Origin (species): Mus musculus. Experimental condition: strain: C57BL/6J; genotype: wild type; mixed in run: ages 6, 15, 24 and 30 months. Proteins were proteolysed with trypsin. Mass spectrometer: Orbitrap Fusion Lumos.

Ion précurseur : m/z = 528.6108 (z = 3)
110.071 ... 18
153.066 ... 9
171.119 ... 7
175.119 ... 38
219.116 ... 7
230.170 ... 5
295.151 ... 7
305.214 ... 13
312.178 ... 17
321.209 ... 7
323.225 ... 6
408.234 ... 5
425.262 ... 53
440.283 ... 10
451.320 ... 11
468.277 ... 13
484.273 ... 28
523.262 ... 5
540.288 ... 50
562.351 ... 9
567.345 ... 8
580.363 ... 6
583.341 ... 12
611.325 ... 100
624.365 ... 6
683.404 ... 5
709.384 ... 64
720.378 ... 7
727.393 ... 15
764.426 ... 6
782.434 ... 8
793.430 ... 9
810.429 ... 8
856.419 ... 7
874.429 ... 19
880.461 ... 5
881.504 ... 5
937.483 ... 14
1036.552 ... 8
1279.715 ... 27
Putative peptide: (+304.21)-YVGSM(+31.99)VADIHR - good
Modified residues: a TMTpro tag on the N-terminus and dioxidation on M5
Calculated monoisotopic mass: 1582.8098 Da
Precursor mass error: +0.5 ppm
Matched intensity: 56%
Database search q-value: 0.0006
Protein match: Fructose-1,6-bisphosphatase 1 (Fbp1, Q9QXD6)
Marked peaks:
110.071 Imm-H
175.119 y1
295.151 y2-NH3
305.214 whole tag
312.178 y2
408.234 y3-NH3
425.262 y3
440.283 a1
468.277 b1
523.262 y4-NH3
540.288 y4
567.345 b2
611.325 y5
624.365 b3
856.419 b5-H2O
874.429 b5